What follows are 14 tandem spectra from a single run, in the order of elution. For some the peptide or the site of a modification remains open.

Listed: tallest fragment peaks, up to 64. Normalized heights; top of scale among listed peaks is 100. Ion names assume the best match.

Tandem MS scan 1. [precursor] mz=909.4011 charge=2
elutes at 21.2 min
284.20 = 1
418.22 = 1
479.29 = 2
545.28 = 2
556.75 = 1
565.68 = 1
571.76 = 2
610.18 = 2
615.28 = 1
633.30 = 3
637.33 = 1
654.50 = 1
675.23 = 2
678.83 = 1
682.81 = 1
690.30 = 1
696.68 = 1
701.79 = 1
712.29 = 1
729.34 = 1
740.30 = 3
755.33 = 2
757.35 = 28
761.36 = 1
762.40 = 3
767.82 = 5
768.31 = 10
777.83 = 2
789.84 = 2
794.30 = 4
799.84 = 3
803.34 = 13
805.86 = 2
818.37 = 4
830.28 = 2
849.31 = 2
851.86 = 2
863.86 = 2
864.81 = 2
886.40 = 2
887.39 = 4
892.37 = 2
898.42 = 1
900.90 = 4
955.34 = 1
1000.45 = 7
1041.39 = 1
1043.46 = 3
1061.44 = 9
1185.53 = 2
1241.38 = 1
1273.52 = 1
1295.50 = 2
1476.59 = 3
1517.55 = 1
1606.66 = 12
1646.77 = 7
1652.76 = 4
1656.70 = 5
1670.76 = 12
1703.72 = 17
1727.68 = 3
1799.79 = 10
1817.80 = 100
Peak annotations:
545.28	y5
757.35	y7
886.40	y8
1000.45	y9
1185.53	y11
767.82	y14++
803.34	y15++
284.20	b3
690.30	b7
818.37	b8
1061.44	b10
1273.52	b12
615.28	b6-H2O
1043.46	b10-H2O
900.90	parent-NH3++
1817.80	parent
Suggested sequence: LVAGEM(diox)GQNEPDQGGQR, probability 0.90
Calculated mass: 1816.8010 Da | Error: -7.3 ppm | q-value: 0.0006 | Observed mass: 1816.788 Da | Residues whose order the peaks leave open: L1-V2, G4-M6, P11-D12, Q13-R17

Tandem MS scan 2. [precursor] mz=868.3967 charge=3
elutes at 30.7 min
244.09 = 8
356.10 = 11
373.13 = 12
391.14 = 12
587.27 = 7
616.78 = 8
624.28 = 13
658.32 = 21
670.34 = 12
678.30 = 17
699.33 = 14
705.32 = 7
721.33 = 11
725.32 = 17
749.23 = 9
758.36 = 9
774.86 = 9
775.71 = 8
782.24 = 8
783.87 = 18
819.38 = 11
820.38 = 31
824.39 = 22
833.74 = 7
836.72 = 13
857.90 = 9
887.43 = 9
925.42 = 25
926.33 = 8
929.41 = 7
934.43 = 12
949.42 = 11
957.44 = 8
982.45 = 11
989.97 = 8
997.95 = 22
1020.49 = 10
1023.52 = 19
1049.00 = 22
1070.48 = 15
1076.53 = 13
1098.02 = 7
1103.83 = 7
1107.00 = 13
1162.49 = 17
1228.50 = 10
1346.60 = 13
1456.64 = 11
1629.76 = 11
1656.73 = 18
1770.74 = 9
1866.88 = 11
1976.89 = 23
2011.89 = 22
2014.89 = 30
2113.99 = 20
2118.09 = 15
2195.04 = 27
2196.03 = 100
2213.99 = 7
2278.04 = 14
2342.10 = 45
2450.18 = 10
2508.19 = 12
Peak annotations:
391.14	y3
820.38	y7
624.28	b6
725.32	b7
824.39	b8
925.42	b9
982.45	b10
678.30	b14++
1456.64	b15
2113.99	b22
2342.10	b24
244.09	y2-H2O
373.13	y3-H2O
783.87	b16-H2O++
819.38	b17-H2O++
1866.88	b20-H2O
934.43	b20-NH3++
997.95	b21-H2O++
2195.04	b23-H2O
2196.03	b23-NH3
1098.02	b23-H2O++
Suggested sequence: AHQTGETVTGSGTQTQAGATQTVEQD, probability 0.90
Calculated mass: 2602.1743 Da | Error: -2.3 ppm | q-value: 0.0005 | Observed mass: 2602.168 Da | Residues whose order the peaks leave open: A1-E6, S11-Q14, Q16-A19, T20-T22, Q25-D26

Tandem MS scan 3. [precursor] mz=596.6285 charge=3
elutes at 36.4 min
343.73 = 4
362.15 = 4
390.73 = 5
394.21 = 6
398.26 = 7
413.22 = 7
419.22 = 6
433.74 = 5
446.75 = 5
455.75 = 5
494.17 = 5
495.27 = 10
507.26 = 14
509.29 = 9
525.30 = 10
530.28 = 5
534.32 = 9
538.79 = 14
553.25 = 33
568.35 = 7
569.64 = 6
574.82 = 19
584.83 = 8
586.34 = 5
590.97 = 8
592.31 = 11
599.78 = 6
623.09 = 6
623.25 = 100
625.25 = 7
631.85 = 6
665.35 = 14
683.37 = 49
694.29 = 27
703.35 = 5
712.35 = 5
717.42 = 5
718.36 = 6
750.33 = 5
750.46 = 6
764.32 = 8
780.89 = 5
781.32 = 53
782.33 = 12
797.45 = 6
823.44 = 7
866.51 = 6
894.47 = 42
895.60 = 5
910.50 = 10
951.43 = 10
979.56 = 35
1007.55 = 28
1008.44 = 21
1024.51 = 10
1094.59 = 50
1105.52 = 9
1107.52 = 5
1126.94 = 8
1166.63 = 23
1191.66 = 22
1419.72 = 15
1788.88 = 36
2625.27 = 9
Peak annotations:
623.25	y5
694.29	y6
781.32	y7
951.43	y9
1008.44	y10
1105.52	y11
553.25	y11++
683.37	b6
390.73	b7++
894.47	b9
1007.55	b10
1094.59	b11
631.85	b13++
703.35	y15-H3PO4++
538.79	b11-H2O++
574.82	b12-NH3++
590.97	parent-NH3+++
Suggested sequence: RKDVPSPGGLSAPSS(ph)PR, probability 0.75; or RKDVPSPGGLSAPS(ph)SPR, probability 0.20
The fragments leave the site open.
Observed mass: 1786.864 Da

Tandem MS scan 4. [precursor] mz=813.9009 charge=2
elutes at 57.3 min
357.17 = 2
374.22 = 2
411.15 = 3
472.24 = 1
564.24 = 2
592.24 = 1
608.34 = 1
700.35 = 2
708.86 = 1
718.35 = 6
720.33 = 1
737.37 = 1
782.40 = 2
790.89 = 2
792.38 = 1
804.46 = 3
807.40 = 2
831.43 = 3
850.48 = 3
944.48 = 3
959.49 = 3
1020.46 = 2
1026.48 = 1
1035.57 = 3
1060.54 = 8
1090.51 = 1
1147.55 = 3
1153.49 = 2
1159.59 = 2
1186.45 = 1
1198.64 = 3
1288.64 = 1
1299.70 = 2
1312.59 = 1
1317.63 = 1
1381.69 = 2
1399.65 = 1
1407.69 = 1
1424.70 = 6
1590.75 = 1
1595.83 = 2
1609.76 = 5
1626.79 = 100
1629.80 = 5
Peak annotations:
608.34	y5
737.37	y6
850.48	y7
1035.57	y9
1198.64	y10
1299.70	y11
1090.51	b10
1317.63	b12
411.15	b4-H2O
1626.79	parent
Suggested sequence: TN(-nh3)ETYGKLEAVQYK, probability 0.40; or none of these, probability 0.60
Observed mass: 1625.787 Da

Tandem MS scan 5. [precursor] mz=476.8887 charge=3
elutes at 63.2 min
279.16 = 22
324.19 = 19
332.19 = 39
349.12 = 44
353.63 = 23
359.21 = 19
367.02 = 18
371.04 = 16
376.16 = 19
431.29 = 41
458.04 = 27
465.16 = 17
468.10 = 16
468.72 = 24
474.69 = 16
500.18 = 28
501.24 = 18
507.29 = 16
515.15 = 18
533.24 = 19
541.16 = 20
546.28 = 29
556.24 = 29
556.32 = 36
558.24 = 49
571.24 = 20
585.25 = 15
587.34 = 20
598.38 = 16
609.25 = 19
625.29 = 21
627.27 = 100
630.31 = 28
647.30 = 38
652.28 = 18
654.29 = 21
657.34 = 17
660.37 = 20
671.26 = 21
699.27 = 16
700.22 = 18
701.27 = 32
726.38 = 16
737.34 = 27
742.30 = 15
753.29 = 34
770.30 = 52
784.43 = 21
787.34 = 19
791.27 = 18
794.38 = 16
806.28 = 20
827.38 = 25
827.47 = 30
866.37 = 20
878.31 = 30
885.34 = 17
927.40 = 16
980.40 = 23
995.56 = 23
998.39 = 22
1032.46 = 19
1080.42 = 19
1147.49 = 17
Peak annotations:
332.19	y3
546.28	y5
1032.46	y9
1147.49	y10
699.27	b6
770.30	b7
998.39	b9
980.40	b9-H2O
671.26	a6
742.30	a7
Suggested sequence: LAPDYDALDVANK, carrying an aluminium ion in place of three protons (+23.958 Da) at an undetermined site, probability 0.40; or none of these, probability 0.60
Observed mass: 1427.644 Da

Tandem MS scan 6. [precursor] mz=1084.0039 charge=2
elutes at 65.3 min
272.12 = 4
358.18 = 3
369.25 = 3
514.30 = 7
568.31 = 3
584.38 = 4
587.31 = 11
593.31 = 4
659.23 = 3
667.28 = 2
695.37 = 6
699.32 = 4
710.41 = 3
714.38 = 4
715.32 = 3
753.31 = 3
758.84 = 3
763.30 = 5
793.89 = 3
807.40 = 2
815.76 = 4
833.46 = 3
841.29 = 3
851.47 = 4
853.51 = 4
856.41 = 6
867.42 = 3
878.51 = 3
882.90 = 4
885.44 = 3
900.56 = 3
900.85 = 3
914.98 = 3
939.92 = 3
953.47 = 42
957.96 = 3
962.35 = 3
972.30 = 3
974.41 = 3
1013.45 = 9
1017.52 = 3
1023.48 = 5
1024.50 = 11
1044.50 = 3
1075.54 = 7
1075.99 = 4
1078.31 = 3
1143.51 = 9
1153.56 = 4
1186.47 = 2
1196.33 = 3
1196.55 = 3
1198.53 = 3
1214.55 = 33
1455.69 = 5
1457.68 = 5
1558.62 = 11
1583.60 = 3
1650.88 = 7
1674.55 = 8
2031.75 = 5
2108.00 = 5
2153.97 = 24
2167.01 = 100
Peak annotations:
587.31	y5
856.41	y8
953.47	y9
1024.50	y10
1153.56	y11
885.44	b9
1143.51	b11
1214.55	b12
695.37	b7-H2O
867.42	b9-H2O
1196.55	b12-H2O
2167.01	parent
Suggested sequence: AASQILEN(deam)GEEAPGPDPSLDR, probability 0.60; or AASQ(deam)ILENGEEAPGPDPSLDR, probability 0.05; or none of these, probability 0.35
The fragments leave the site open.
Observed mass: 2165.993 Da

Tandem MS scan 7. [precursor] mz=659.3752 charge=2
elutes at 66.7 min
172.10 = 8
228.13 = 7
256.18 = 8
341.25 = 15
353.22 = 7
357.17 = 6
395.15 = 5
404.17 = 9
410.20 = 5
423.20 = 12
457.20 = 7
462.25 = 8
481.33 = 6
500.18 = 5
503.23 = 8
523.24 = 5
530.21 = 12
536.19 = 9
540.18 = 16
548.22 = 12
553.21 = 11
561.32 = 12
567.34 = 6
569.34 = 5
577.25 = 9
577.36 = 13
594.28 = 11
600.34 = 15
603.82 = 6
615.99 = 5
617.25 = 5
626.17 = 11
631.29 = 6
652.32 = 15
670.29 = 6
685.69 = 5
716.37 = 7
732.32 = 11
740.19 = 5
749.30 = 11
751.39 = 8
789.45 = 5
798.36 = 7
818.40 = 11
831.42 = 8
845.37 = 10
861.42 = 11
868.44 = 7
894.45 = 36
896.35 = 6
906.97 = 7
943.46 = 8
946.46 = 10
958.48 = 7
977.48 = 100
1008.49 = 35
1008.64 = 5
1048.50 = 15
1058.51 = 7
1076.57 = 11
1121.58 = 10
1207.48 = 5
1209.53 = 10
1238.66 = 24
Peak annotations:
462.25	y4
561.32	y5
751.39	y6
977.48	y8
1076.57	y9
341.25	b3
567.34	b5
732.32	internal-PEW(kyn)VDT
Suggested sequence: LKVPEW(kyn)VDTVK, probability 0.85; or none of these, probability 0.15
Calculated mass: 1316.7340 Da | Error: +1.4 ppm | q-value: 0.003 | Observed mass: 1316.736 Da | Residues whose order the peaks leave open: L1-K2, P4-E5, D8-K11

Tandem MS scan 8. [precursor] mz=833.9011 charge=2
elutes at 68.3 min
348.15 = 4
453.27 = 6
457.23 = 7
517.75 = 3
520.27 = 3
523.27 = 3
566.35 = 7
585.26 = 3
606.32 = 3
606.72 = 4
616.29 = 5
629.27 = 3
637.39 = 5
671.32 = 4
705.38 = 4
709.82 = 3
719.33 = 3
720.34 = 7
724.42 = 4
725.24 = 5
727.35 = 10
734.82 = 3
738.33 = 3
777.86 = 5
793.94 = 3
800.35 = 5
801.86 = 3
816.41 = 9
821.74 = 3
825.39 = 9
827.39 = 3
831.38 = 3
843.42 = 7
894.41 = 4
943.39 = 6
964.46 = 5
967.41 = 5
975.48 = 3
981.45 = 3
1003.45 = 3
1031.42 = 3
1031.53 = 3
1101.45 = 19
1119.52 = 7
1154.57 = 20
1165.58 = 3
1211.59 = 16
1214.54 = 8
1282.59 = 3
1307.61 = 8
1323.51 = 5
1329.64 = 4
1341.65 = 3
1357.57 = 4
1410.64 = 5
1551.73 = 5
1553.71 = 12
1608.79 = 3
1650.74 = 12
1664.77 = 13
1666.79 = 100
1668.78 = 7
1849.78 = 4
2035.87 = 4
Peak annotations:
943.39	y8
1101.45	y10
1214.54	y11
1553.71	y14
453.27	b4
566.35	b5
637.39	b6
724.42	b7
720.34	y13-NH3++
825.39	parent-NH3++
1666.79	parent
Suggested sequence: IPELLASGM(diox)VDNM(ox)TK, probability 0.30; or none of these, probability 0.70
Observed mass: 1665.788 Da

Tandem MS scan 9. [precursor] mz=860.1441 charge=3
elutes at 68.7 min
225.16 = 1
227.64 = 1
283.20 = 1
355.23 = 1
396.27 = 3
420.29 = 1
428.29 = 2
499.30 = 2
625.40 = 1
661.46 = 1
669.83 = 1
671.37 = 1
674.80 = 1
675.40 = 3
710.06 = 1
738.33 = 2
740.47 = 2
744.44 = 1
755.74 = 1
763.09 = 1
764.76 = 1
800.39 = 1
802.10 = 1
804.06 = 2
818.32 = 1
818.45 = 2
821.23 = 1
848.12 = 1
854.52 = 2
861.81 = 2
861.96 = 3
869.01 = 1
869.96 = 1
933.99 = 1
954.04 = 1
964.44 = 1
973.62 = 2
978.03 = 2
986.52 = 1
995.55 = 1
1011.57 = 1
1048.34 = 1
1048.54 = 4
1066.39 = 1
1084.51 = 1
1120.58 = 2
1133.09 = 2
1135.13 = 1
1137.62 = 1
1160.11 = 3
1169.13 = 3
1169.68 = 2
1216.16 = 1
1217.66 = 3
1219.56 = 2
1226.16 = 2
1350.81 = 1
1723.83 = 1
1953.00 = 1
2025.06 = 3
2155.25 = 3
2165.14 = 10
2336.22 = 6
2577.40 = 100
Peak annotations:
671.37	y5
869.96	y15++
933.99	y16++
2025.06	y18
1048.54	y19++
1169.13	y22++
625.40	b7
675.40	b14++
1160.11	b22++
225.16	b2-NH3
Suggested sequence: KIAVAAASKPAVEIKQ(deam)EGDTFYIK, probability 0.45; or none of these, probability 0.55
Observed mass: 2577.410 Da

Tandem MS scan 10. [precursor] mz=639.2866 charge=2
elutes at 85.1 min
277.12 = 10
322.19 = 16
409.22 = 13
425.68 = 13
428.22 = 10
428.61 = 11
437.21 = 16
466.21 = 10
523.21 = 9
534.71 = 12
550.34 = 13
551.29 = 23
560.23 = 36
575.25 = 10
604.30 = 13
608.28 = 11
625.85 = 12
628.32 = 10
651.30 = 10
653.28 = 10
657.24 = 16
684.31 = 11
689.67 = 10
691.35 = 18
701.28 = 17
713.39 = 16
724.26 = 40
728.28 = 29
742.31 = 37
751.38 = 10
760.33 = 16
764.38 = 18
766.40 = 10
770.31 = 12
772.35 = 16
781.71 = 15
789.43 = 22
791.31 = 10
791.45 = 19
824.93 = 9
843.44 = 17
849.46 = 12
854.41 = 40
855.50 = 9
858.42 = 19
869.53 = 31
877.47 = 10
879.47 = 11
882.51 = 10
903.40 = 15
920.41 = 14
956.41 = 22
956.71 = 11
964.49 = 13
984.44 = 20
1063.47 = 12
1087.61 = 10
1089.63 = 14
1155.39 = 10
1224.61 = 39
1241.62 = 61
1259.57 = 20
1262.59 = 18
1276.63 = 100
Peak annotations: no ion series assigned
Suggested sequence: no peptide assigned
Observed mass: 1276.559 Da

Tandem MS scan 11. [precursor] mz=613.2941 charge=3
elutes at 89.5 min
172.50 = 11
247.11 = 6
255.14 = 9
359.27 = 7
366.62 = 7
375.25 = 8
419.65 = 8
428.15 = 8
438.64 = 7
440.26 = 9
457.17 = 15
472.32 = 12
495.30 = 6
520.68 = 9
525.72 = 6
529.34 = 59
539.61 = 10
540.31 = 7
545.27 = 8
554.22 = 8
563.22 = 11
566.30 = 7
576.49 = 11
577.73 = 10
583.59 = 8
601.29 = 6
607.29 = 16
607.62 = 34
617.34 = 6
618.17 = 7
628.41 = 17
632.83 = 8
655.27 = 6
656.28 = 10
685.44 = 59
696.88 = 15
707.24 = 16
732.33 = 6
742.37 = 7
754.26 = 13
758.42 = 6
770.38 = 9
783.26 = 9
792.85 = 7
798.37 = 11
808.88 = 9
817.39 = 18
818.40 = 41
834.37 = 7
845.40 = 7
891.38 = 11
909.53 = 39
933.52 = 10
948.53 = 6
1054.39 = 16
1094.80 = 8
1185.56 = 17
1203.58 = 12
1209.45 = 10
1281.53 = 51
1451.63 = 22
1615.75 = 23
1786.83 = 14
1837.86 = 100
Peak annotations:
472.32	y4
529.34	y5
628.41	y6
685.44	y7
540.31	y10++
817.39	y14++
520.68	b8++
655.27	b11++
933.52	y9-H2O
1615.75	y14-H2O
808.88	y14-NH3++
607.29	parent-H2O+++
607.62	parent-NH3+++
1837.86	parent
Suggested sequence: GFDEYM(ox)KELGVGIALR with an aluminium ion in place of three protons (+23.958 Da); the site is not settled, probability 0.40; or none of these, probability 0.60
Observed mass: 1836.860 Da

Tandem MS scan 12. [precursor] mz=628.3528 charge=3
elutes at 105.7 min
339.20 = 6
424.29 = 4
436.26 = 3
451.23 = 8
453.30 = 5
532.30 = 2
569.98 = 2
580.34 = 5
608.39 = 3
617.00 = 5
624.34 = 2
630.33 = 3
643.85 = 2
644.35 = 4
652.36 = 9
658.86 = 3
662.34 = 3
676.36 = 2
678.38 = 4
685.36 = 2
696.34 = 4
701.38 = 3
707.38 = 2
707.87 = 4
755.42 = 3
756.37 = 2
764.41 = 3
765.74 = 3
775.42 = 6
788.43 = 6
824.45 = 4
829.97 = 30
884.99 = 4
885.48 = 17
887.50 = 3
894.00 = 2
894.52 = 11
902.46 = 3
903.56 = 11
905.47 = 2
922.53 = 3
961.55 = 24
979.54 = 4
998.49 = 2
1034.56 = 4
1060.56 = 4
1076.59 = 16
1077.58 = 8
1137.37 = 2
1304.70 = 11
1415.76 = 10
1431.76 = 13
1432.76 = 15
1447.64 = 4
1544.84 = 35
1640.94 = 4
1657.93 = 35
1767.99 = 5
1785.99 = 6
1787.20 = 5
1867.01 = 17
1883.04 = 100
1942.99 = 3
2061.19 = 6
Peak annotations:
678.38	y5
961.55	y8
1076.59	y9
652.36	y11++
1431.76	y12
1544.84	y13
1657.93	y14
1785.99	y15
339.20	b3
580.34	b5
532.30	y4-NH3
887.50	y7-NH3
643.85	y11-NH3++
707.38	y12-H2O++
707.87	y12-NH3++
764.41	y13-NH3++
1640.94	y14-NH3
1767.99	y15-H2O
884.99	y15-NH3++
676.36	b6-H2O
905.47	b8-NH3
1883.04	parent
1432.76	y12 isotope
Suggested sequence: PQLLQNIN(deam)GIIEAFRR, probability 0.98
Calculated mass: 1882.0425 Da | Error: -3.1 ppm | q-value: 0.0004 | Observed mass: 1882.037 Da | Residues whose order the peaks leave open: N6-I7, G9-I11, E12-R16

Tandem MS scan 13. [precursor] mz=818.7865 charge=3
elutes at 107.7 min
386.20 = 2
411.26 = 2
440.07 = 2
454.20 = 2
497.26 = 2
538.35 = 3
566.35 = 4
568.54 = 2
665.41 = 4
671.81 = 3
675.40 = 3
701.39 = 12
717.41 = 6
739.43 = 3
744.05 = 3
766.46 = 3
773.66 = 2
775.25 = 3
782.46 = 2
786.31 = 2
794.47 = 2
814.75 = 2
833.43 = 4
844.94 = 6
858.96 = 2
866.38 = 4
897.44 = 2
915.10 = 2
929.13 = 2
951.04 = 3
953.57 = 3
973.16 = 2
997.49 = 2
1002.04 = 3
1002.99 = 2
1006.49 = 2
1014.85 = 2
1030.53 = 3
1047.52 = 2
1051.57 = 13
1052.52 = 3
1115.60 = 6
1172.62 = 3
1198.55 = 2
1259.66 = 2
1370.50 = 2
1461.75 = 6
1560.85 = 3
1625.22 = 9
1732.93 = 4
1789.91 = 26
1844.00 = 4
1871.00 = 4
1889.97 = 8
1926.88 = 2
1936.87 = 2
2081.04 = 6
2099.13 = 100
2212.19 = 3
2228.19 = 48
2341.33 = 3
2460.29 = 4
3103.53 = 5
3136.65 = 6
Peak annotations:
1047.52	y10
1259.66	y12
1461.75	y14
1560.85	y15
844.94	y16++
1789.91	y17
2099.13	y20
2228.19	y21
566.35	b5
665.41	b6
766.46	b7
1871.00	y18-H2O
411.26	internal-PLVT
Suggested sequence: LLEPLVTQVTTLVNTNSKGPSN(deam)K, probability 0.35; or LLEPLVTQVTTLVN(deam)TNSKGPSNK, probability 0.25; or LLEPLVTQVTTLVNTN(deam)SKGPSNK, probability 0.20; or none of these, probability 0.20
The fragments leave the site open.
Observed mass: 2453.338 Da

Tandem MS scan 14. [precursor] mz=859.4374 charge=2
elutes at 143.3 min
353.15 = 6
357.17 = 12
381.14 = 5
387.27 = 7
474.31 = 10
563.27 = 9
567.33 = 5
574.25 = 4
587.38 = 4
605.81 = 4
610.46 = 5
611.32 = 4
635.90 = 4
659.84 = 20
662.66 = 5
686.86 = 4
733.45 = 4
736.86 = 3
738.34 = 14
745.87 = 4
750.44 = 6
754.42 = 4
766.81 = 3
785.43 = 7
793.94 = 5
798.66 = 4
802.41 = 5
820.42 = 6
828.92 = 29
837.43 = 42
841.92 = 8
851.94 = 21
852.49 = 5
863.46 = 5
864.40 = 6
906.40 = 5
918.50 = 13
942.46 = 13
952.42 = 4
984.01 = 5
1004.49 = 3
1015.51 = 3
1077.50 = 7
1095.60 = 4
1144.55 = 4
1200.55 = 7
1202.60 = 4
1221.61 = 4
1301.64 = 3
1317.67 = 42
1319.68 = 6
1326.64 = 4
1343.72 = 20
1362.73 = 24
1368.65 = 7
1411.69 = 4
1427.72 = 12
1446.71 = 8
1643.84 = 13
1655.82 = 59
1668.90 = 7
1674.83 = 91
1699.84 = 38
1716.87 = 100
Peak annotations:
387.27	y3
474.31	y4
587.38	y5
750.44	y6
745.87	y12++
802.41	y13++
381.14	b3
738.34	b6
736.86	y12-H2O++
574.25	b5-NH3
353.15	a3
Suggested sequence: NLEPLFETYLSVLR with an aluminium ion in place of three protons (+23.958 Da) (unlocalised), probability 0.40; or none of these, probability 0.60
Observed mass: 1716.860 Da

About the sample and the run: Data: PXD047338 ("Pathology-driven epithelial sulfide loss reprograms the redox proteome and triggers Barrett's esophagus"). The sample was prepared from Homo sapiens. Sample conditions: material: esophageal biopsy. Digest: trypsin. Acquisition instrument: timsTOF Pro 2.